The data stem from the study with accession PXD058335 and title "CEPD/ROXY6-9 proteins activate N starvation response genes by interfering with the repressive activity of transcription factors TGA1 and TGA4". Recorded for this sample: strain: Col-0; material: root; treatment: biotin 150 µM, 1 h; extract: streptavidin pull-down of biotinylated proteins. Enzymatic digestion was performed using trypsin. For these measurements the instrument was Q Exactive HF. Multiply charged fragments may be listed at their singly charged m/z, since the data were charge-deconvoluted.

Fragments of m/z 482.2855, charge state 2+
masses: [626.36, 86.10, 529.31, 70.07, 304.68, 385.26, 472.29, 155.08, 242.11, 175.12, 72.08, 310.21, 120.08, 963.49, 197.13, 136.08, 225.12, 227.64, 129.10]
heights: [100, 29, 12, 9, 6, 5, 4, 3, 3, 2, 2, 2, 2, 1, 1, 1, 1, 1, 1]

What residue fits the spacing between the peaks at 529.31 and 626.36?
Measured gap 97.05 versus residue mass 97.05: a match to proline (P).

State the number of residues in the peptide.
9 residues in total.

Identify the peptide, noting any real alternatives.
1. (-17.03)-QLIPGSPLR	0.99

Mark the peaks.
70.07 imm P | 86.10 imm L/I | 155.08 int(PG) | 175.12 y1 | 197.13 a2 | 225.12 b2 | 227.64 y4-H2O++ | 242.11 int(PGS) | 304.68 y6-H2O++ | 310.21 a3 | 385.26 y3 | 472.29 y4 | 529.31 y5 | 626.36 y6

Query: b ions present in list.
b2.

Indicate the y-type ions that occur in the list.
y1, y3, y4, y5 and y6.